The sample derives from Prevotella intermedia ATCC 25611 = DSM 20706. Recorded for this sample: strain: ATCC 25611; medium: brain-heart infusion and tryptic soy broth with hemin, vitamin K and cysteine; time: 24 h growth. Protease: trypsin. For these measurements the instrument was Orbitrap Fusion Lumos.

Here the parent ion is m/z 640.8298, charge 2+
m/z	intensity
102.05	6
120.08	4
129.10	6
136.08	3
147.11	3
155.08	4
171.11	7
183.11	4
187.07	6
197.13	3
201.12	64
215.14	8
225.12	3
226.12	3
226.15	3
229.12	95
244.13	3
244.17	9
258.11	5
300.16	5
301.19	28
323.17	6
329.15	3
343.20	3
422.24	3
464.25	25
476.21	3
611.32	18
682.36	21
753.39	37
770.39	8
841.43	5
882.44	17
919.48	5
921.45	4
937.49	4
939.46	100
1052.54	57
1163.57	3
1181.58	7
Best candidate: VEIGEAAFYGPK, high, 99%
Modifications: none; Calculated monoisotopic mass: 1279.6449 Da; Matched intensity: 90%; Cleavages seen: 11 of 11; Taxon: Prevotella intermedia; Precursor neutral mass: 1279.645 Da; Order not shown by the fragments: none
Fragment annotation:
y1 147.11
y2 244.17
y3 301.19
y4 464.25
y5 611.32
y6 682.36
y7 753.39
y8 882.44
y9 939.46
y10 1052.54
y11 1181.58
b2 229.12
y1-18 129.10
y2-18 226.15
y9-18 921.45
y11-18 1163.57
a2 201.12
internal-GP 155.08
internal-IG 171.11
internal-GE 187.07
internal-GEA 258.11
internal-EIG 300.16
internal-GEAA 329.15
Imm-E 102.05
Imm-F 120.08
Imm-Y 136.08